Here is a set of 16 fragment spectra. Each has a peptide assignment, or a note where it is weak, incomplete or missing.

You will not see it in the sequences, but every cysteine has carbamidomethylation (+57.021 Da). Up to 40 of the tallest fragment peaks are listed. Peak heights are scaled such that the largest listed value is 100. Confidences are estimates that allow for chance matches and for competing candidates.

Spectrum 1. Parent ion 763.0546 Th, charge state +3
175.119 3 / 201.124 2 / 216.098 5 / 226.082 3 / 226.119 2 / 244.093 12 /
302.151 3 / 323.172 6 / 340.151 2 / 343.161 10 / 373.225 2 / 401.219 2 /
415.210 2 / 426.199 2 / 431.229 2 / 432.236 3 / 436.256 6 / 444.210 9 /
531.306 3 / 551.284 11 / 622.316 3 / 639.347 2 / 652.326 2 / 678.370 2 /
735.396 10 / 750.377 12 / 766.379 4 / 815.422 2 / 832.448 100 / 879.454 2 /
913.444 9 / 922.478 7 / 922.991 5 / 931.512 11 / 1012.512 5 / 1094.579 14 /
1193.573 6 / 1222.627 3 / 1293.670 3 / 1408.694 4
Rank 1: no reliable match

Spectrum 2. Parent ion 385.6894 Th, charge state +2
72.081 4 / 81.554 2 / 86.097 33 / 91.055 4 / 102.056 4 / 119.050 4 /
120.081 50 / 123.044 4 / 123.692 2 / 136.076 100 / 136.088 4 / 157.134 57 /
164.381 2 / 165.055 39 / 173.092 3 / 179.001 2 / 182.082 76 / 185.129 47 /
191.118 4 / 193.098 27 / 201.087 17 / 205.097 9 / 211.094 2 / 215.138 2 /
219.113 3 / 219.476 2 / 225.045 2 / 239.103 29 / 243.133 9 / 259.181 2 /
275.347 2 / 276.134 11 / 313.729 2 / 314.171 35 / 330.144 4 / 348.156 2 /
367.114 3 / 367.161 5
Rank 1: none found

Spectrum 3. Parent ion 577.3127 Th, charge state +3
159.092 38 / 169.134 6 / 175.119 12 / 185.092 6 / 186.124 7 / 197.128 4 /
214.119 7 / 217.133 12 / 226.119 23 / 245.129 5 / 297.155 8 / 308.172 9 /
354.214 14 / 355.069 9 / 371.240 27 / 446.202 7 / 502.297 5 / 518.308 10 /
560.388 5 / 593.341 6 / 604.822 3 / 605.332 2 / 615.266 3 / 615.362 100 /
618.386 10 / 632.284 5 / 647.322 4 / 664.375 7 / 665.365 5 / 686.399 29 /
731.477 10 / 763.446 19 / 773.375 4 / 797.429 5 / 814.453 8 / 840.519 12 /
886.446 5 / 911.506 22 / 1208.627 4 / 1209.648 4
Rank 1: unassigned

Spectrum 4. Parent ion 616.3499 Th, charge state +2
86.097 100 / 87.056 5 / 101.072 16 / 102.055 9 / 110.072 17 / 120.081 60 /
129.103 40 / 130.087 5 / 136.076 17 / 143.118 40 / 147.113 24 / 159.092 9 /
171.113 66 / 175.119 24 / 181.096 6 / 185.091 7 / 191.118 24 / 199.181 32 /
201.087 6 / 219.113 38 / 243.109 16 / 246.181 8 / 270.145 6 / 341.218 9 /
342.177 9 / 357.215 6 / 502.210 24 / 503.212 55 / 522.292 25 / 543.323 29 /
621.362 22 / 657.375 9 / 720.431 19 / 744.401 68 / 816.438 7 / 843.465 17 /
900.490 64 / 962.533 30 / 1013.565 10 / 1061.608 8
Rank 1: no peptide assigned

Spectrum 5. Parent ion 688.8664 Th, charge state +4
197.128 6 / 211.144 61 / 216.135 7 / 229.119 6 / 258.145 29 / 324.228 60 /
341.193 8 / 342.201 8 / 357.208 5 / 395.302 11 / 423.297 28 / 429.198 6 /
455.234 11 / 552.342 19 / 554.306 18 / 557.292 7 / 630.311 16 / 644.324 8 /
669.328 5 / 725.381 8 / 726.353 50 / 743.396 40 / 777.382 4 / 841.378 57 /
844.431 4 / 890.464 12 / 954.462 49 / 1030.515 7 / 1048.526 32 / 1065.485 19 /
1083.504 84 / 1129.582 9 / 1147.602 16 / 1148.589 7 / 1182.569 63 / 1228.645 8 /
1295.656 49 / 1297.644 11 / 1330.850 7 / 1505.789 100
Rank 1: no reliable match

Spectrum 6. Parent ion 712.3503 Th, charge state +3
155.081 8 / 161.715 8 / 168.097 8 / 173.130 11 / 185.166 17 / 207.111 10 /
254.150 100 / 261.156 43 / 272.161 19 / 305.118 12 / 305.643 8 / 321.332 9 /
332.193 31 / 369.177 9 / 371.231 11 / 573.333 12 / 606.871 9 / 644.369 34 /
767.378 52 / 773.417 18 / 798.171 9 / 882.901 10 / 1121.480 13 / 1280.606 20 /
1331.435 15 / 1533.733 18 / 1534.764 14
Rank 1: not identified

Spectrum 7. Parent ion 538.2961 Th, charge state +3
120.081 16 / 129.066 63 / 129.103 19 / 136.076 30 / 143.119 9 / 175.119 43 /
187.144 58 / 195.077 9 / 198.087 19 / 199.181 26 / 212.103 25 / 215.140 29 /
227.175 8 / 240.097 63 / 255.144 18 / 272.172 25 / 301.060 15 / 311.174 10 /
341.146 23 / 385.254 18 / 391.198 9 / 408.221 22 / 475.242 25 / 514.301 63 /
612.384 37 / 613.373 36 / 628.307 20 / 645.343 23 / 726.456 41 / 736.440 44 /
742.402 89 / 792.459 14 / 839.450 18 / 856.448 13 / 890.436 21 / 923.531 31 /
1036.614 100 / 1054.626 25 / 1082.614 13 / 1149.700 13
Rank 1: none found

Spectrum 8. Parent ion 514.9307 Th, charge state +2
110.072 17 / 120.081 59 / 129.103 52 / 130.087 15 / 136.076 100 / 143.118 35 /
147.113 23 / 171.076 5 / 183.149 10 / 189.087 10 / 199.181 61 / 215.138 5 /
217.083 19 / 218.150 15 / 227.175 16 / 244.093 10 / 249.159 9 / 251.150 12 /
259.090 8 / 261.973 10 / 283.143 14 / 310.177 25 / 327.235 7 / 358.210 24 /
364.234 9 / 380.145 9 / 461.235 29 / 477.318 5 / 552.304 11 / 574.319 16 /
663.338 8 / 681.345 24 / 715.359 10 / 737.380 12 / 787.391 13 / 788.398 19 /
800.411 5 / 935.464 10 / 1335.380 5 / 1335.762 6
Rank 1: no reliable match

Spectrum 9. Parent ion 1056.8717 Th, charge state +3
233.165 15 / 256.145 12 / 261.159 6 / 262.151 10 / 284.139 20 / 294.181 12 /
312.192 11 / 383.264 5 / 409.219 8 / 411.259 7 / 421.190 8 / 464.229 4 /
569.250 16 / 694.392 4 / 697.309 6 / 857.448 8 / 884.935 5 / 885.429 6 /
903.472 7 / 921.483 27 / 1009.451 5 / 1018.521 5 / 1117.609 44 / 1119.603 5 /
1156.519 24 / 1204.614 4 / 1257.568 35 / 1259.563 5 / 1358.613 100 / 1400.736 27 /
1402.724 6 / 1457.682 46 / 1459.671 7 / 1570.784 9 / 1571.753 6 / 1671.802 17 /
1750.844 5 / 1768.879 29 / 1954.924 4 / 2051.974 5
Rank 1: unassigned

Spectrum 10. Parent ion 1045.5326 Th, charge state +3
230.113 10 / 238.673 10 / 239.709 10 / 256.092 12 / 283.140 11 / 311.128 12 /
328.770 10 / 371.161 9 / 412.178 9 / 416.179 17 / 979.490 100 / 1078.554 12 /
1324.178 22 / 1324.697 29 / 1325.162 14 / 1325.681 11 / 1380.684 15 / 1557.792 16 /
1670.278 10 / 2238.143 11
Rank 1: no peptide assigned

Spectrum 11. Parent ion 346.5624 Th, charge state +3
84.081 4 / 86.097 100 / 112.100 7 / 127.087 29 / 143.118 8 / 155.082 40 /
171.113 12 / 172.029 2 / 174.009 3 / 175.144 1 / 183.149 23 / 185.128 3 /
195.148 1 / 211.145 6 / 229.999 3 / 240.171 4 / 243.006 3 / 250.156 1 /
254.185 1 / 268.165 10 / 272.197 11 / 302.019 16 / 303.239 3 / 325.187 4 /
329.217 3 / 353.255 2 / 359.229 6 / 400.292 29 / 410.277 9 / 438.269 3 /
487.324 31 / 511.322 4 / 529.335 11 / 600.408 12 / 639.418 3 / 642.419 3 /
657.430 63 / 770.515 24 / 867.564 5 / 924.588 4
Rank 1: none found

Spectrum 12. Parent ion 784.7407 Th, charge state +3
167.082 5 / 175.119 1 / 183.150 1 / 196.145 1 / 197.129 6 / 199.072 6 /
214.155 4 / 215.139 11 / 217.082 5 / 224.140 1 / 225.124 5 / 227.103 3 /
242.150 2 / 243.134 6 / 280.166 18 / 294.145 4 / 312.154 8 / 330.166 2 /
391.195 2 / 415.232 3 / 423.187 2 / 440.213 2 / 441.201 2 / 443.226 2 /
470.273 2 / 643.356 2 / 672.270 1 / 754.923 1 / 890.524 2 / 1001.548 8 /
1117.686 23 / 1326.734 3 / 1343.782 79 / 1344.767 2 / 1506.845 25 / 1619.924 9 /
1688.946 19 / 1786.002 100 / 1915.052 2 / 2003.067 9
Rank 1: no confident match

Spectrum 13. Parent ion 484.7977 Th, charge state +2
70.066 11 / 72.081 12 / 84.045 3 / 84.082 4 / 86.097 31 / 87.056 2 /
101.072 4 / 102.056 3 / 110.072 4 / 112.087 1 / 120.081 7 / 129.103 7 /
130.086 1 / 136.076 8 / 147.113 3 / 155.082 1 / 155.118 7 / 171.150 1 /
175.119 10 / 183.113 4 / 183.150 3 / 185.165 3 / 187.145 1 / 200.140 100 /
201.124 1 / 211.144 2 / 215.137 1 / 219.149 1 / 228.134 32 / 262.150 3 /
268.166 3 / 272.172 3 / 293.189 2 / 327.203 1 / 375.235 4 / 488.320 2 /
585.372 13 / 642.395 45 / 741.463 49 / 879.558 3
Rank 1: not identified

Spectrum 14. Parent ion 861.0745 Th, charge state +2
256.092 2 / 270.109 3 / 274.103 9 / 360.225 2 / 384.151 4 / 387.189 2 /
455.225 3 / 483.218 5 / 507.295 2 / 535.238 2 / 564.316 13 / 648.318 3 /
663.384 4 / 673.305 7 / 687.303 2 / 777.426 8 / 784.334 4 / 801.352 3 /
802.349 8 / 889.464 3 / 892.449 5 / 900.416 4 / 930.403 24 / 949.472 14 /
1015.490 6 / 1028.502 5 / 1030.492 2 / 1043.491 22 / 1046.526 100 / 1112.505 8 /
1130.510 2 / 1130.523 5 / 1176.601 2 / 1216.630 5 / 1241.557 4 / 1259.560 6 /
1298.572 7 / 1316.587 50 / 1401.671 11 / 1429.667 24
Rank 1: unknown

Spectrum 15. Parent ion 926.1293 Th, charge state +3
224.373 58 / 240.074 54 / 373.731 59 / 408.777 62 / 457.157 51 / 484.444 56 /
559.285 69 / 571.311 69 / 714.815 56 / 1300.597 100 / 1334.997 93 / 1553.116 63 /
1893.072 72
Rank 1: AGITDILSDLASTFAPDSNAASVSPNNK, probability 0.60; else something else, probability 0.40
Peak assignments:
224.373 58 <?> / 240.074 54 <?> / 373.731 59 <?> / 408.777 62 <?> / 457.157 51 <?> / 484.444 56 <?> /
559.285 69 <y5> / 571.311 69 <b6> / 714.815 56 <?> / 1300.597 100 <y13> / 1334.997 93 <?> / 1553.116 63 <?> /
1893.072 72 <?>

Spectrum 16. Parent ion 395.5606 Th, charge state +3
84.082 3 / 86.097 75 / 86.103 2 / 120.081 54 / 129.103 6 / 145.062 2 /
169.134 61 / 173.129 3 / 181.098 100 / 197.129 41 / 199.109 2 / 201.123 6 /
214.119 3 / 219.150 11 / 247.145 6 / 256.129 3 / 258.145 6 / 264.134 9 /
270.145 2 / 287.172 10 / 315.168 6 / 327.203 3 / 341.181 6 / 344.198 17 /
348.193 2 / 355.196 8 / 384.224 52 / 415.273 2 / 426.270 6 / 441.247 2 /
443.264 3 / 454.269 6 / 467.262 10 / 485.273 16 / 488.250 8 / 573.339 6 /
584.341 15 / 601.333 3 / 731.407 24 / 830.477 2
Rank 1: unassigned

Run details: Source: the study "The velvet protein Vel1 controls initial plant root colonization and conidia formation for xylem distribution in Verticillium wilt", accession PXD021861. Taxonomy: Verticillium dahliae JR2. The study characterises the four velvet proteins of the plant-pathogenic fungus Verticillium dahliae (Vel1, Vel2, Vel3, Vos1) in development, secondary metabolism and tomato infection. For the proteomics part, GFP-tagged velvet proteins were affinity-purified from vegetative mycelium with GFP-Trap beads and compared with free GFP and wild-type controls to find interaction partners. The protein sample was treated with trypsin for digestion. Analysis was carried out on Q Exactive HF. The peak lists were processed by MaxQuant, which moves fragments of known charge to their 1+ m/z.